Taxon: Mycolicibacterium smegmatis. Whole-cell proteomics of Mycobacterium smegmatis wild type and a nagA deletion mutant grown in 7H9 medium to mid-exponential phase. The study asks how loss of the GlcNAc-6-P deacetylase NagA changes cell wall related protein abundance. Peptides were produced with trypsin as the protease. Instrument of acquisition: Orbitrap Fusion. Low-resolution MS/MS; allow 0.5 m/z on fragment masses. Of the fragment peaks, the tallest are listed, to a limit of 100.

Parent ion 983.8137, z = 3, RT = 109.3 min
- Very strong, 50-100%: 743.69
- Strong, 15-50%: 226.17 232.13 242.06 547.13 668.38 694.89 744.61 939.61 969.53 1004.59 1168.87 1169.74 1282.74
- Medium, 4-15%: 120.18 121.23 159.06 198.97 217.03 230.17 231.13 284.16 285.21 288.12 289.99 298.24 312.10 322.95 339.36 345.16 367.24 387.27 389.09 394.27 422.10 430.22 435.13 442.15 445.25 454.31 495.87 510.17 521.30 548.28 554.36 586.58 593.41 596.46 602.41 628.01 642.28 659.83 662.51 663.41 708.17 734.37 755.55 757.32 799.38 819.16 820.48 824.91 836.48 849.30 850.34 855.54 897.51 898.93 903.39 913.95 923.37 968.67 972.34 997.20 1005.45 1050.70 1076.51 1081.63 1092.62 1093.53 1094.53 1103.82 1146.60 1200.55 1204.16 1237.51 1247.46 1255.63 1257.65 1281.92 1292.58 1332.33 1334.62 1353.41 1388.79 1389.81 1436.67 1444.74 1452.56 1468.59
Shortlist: {"AGLDDFEAGNTFLLPPTWTQLDSLDGR": "90%"}
Elemental formula: C132H197N33O44; Calculated mass: 2948.4192 Da; Precursor mass error: +0.0 ppm; Explained intensity: 27%; Backbone bonds with an ion: 8 of 26; Measured neutral mass: 2948.419 Da; Order taken from the database: A1-L3, D4-A8, G9-L14, P16-W18, Q20-D22, S23-D25, G26-R27
Annotated peaks: 232.13 [y2], 547.13 [y5], 903.39 [y8], 1004.59 [y9], 694.89 [y12 2+], 743.69 [y13 2+], 242.06 [b3], 819.16 [b8], 442.15 [y4-H2O], 757.32 [y7-H2O], 1092.62 [y20-H2O 2+], 972.34 [b10-H2O], 120.18 [imm(F)], 159.06 [imm(W)], 548.28 [y5 isotope], 1005.45 [y9 isotope]